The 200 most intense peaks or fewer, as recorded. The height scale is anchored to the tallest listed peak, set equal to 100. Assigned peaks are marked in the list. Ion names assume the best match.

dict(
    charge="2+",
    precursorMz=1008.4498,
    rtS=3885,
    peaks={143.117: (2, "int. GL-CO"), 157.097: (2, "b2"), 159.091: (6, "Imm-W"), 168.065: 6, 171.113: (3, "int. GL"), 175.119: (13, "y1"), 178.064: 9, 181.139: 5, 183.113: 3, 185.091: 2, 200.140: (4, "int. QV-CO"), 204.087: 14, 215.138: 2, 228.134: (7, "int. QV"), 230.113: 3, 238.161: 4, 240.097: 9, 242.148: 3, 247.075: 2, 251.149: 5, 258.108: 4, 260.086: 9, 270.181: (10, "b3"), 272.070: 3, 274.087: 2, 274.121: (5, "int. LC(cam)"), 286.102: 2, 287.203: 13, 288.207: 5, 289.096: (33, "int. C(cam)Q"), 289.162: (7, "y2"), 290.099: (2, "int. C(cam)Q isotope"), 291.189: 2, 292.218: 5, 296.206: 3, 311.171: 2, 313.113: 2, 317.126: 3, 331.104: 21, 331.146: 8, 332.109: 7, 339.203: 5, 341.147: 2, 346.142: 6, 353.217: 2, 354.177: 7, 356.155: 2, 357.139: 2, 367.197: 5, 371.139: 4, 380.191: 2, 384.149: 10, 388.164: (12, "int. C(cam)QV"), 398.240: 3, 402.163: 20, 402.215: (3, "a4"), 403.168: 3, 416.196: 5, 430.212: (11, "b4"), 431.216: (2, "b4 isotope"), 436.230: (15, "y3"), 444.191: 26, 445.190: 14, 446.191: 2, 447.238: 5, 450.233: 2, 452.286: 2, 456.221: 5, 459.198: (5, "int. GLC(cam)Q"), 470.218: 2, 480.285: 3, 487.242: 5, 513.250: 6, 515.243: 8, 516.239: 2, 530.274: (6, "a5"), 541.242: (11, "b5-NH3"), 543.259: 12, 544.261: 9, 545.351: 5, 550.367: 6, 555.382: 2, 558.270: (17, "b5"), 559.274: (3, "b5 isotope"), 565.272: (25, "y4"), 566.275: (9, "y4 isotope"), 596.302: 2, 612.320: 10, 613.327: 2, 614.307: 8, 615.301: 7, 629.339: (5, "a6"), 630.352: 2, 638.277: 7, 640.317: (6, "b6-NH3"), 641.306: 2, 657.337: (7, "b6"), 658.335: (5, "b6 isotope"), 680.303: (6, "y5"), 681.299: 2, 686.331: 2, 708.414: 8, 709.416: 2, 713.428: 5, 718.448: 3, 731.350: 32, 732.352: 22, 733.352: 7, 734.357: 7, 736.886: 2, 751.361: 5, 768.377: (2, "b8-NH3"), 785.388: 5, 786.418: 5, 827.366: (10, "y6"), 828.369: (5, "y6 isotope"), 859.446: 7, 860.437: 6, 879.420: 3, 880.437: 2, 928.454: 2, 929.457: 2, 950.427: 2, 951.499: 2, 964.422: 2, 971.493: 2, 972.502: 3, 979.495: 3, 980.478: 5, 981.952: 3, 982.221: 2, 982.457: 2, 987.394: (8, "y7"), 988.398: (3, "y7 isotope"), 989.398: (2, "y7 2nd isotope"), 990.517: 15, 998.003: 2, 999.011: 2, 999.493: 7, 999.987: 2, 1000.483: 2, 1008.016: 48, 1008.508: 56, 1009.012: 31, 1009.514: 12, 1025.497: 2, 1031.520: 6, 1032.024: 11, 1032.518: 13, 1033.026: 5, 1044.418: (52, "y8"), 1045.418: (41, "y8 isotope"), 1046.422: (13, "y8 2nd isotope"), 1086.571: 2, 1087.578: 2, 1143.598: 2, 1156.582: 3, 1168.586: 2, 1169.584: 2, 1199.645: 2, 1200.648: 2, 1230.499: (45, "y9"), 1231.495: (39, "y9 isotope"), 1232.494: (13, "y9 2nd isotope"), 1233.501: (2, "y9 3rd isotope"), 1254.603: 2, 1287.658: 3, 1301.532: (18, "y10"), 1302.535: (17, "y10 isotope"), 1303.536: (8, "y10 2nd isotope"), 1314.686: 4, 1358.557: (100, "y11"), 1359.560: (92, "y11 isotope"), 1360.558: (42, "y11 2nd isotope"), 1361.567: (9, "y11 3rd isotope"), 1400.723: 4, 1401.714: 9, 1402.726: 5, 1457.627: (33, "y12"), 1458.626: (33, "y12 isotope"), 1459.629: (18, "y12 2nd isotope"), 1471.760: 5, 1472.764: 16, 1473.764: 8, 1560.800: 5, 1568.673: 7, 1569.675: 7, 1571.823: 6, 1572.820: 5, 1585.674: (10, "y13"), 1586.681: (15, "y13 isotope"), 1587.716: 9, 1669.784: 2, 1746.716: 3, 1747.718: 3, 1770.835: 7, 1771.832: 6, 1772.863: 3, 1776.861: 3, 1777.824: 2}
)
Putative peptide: VGLC(cam)QVGAWGC(cam)FDEFNR at M+1
Conf.: 0.90
Monoisotopic mass: 2013.8826 Da; Intensity explained: 49%; Organism: Homo sapiens; Neutral mass: 2014.885 Da (M+1 peak); Stretches of unproven order: V1-G2

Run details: The sample was sourced from Homo sapiens. The sample: strain: HCA2-hTert; material: primary fibroblasts; genotype: ATG5 knockout; treatment: heavy SILAC labeling (13C6 Arg, 13C6 Lys); time: 4 days of labeling; medium: SILAC MEM with 15% dialyzed FBS; setting: confluent quiescent culture; fraction: 6. The peptide ions were fragmented by HCD.